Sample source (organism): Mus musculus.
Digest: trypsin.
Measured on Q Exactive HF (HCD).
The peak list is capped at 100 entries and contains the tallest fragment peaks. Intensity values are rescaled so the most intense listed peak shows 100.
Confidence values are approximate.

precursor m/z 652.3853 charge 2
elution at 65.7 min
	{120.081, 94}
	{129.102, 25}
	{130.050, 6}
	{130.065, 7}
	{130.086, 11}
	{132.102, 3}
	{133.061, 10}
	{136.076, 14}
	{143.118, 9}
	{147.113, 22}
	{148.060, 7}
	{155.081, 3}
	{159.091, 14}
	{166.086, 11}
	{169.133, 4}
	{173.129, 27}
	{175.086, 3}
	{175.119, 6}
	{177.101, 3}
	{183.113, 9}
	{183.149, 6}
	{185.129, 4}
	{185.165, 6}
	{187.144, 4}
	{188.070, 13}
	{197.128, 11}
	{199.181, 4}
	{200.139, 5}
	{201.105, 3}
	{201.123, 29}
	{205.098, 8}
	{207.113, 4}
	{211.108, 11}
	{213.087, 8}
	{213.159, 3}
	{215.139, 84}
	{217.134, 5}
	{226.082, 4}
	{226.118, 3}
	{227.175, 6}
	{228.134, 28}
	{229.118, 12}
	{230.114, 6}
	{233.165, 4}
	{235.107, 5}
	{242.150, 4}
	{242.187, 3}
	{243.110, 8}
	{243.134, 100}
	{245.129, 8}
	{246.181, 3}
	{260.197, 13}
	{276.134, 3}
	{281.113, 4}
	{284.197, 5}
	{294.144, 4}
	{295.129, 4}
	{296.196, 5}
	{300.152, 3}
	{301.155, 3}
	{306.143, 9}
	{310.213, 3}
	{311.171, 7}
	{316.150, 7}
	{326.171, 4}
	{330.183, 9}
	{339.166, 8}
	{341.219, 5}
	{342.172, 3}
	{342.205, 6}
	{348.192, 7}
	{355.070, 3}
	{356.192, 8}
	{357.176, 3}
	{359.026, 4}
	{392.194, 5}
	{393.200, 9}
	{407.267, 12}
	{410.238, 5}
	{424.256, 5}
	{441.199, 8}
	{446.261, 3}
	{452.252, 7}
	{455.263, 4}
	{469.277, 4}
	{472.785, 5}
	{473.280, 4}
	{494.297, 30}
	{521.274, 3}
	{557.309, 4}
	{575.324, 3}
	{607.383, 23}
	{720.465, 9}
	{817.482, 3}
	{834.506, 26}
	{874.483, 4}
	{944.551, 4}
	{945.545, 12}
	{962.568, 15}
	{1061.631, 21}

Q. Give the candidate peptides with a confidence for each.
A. LEVQNILSFLK (almost certain)

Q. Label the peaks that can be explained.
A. 120.081 [immonium F], 129.102 [y_1-18], 130.086 [y_1-17], 147.113 [y_1], 173.129 [int LS-28], 183.113 [int LS-18], 199.181 [int IL-28], 200.139 [int VQ-28], 201.123 [int LS], 207.113 [int SF-28], 211.108 [int EV-18], 215.139 [a_2], 227.175 [int IL], 228.134 [int VQ], 229.118 [int EV], 235.107 [int SF], 242.187 [y_2-18], 243.110 [int QN], 243.134 [b_2], 260.197 [y_2], 330.183 [int LSF-18], 339.166 [int EVQ-18], 341.219 [int NIL], 342.205 [b_3], 348.192 [int LSF], 356.192 [int QNI], 357.176 [int EVQ], 407.267 [y_3], 452.252 [b_4-18], 455.263 [int VQNI], 469.277 [int QNIL], 472.785 [y_8-18(2+)], 494.297 [y_4], 607.383 [y_5], 720.465 [y_6], 817.482 [y_7-17], 834.506 [y_7], 944.551 [y_8-18], 945.545 [y_8-17], 962.568 [y_8], 1061.631 [y_9]